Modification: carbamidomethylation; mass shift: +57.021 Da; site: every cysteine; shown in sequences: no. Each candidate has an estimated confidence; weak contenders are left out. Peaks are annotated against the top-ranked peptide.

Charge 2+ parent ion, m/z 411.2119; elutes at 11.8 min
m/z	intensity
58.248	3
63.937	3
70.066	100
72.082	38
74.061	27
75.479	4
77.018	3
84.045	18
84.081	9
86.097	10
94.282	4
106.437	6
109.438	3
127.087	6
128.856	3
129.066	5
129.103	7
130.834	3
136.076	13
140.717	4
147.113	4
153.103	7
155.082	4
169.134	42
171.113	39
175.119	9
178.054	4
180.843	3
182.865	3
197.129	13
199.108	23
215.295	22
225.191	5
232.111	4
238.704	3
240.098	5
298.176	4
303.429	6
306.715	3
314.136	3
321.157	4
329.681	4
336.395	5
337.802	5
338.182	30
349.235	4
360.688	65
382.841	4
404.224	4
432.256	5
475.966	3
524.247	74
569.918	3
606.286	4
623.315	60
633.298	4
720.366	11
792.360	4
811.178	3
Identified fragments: 70.066 = imm P, 72.082 = imm V, 74.061 = a1, 84.045 = imm E-H2O, 136.076 = imm Y, 169.134 = internal PV-CO, 171.113 = a2, 175.119 = y1, 197.129 = internal PV, 199.108 = b2, 298.176 = b3, 321.157 = y2-NH3, 338.182 = y2, 360.688 = y6^2+, 524.247 = y4, 606.286 = y5-NH3, 623.315 = y5, 720.366 = y6
ID: TPVGEYR
Assignment confidence: good, 95%
Modifications: none
Chemical formula: C36H56N10O12
Precursor mass error: +1.6 ppm
Bond coverage: 5 of 6
Measured neutral mass: 820.409 Da

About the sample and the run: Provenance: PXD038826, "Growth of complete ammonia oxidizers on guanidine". Sample from Candidatus Nitrospira inopinata. Enzyme used for proteolysis: trypsin. Recorded with HCD fragmentation (instrument: Q Exactive HF).